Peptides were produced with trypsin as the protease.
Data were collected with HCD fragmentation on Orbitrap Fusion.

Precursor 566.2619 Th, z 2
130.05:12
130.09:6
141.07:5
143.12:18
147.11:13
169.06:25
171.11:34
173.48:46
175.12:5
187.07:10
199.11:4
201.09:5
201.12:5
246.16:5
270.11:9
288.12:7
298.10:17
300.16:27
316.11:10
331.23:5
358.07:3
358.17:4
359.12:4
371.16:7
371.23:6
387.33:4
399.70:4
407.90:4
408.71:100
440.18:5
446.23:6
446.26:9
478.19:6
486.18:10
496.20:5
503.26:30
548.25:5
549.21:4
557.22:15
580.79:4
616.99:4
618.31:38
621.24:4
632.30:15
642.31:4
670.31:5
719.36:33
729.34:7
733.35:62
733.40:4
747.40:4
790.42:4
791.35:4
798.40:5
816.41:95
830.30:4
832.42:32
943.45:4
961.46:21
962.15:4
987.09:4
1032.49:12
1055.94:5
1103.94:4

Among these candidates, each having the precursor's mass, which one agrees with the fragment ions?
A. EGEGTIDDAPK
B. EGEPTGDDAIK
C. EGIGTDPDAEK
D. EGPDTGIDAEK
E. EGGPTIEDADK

B fits best. Looking at matched b and y ions, we get 5 for A, 9 for B, 4 for C, 4 for D and 2 for E.

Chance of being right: 99%
Fragment matches: {"130.09": "y1-NH3+", "147.11": "y1+", "169.06": "b2-H2O+", "187.07": "b2+", "199.11": "PT internal", "288.12": "a3+", "298.10": "b3-H2O+", "316.11": "b3+", "331.23": "y3+", "359.12": "GDDA internal", "371.16": "PTGD internal", "399.70": "y8-H2O++", "408.71": "y8++", "446.26": "y4+", "486.18": "PTGDD internal", "496.20": "b5-H2O+", "557.22": "PTGDDA internal", "618.31": "y6+", "719.36": "y7+", "798.40": "y8-H2O+", "816.41": "y8+"}
Likely co-fragmented peptide: VAEVTEGAEAR, 2+, precursor 566.29. Ions: b2+ 171.11, y1+ 175.12, y2+ 246.16, b3+ 300.16, y4+ 446.23, y5+ 503.26, y6+ 632.30, y7+ 733.35, y8+ 832.42, y9+ 961.46, y10+ 1032.49